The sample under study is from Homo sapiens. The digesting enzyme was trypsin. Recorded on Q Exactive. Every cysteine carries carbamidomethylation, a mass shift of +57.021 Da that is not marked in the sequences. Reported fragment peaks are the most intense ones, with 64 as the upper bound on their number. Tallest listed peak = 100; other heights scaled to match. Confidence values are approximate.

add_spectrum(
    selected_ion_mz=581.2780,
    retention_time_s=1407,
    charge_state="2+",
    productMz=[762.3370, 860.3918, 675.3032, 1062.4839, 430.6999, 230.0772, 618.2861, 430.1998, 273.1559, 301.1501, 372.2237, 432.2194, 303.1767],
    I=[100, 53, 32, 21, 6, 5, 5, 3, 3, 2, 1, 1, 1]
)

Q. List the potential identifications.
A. VGSGVSGGEEGAR, 0.99

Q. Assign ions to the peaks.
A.
  303.1767 y3
  432.2194 y4
  618.2861 y6
  675.3032 y7
  762.3370 y8
  1062.4839 y12
  301.1501 b4
  273.1559 a4

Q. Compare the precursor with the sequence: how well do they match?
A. The calculated m/z is 581.2784, so the error is -0.6 ppm.

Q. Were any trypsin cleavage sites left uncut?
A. Zero.

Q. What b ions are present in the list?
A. b4.